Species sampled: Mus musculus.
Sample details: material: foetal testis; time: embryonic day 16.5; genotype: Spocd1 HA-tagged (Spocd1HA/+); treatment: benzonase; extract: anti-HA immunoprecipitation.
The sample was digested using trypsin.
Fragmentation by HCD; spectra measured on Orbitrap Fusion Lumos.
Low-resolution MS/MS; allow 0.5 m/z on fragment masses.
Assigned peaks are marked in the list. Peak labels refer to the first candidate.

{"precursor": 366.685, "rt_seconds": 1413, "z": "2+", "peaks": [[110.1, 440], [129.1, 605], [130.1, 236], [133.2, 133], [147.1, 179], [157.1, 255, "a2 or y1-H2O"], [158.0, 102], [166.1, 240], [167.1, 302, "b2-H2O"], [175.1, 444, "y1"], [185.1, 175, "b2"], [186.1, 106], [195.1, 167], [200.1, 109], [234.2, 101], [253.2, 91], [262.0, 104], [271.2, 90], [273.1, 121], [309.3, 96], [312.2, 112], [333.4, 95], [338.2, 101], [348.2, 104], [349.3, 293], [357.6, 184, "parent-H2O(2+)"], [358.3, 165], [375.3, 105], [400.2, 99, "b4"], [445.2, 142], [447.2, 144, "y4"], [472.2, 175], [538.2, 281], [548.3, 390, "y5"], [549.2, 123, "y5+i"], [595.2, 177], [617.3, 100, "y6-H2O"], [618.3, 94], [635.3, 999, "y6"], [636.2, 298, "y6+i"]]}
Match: PSTNASR, 0.99
PTMs: none; Formula: C28H49N11O12; Matched intensity: 42%; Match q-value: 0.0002; Organism: Mus musculus; Measured neutral mass: 731.355 Da; Residues whose order the peaks leave open: A5-S6